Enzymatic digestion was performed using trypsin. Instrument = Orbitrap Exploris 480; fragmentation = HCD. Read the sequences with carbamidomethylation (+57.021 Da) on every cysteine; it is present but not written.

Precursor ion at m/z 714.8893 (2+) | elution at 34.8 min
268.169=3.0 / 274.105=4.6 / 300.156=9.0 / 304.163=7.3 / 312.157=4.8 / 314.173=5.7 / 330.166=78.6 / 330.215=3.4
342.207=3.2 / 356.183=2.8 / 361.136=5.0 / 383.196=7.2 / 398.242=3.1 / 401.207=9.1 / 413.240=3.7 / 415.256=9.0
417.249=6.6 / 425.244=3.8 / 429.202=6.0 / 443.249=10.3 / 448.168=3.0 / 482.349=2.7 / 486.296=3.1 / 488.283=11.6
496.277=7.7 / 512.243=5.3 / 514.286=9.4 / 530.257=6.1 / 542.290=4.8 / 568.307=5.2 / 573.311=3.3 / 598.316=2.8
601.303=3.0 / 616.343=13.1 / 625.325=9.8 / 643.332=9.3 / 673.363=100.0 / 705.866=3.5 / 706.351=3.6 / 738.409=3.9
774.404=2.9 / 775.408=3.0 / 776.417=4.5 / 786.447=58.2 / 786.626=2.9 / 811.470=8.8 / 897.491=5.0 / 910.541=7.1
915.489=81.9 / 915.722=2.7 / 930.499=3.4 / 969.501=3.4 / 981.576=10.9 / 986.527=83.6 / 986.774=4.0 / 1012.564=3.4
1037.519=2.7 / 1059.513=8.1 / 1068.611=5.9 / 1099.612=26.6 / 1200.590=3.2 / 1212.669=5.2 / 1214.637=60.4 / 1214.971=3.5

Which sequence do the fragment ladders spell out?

The precursor has m/z 714.8893 and charge 2+, which gives a neutral mass of 1427.764 Da.

Take water plus a proton (19.018) as the start and read the y series from the C-terminus:
y2 304.163: +285.145 = perhaps E + R, or V + W (order unknown)
y3 417.249: +113.086 = L/I
y4 488.283: +71.034 = A
y5 616.343: +128.060 = Q
y6 673.363: +57.020 = G
y7 786.447: +113.084 = L/I
y8 915.489: +129.042 = E
y9 986.527: +71.038 = A
y10 1099.612: +113.085 = L/I
y11 1214.637: +115.025 = D
Delta (MH+ - last y): 214.13 = perhaps L/I + T (order unknown)

b series, read from the N-terminus, starting from a proton (1.007):
b(n) 330.166: +329.159 = an unread stretch
b(n) 443.249: +113.083 = L/I
b(n) 514.286: +71.037 = A
b(n) 643.332: +129.046 = E

So far the sequence reads [214.13]DLAELGQAL[285.145], with masses in place of the unread parts. Read L as L or I.

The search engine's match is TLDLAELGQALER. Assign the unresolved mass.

Gap 214.13 -> TL (214.132)
Gap 285.145 -> ER (285.144)
Whole peptide: calculated 1427.762 Da, measured 1427.764.

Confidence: 99%
Fragment assignments: {"300.156": "internal DLA", "304.163": "y2", "312.157": "b3-H2O", "314.173": "internal LAE", "330.166": "b3", "413.240": "internal LDLA", "415.256": "a4", "417.249": "y3", "425.244": "b4-H2O", "443.249": "b4", "486.296": "a5", "488.283": "y4", "496.277": "b5-H2O", "514.286": "b5", "616.343": "y5", "625.325": "b6-H2O", "643.332": "b6", "673.363": "y6", "738.409": "b7-H2O", "786.447": "y7", "915.489": "y8", "969.501": "y9-NH3", "986.527": "y9", "1099.612": "y10", "1214.637": "y11"}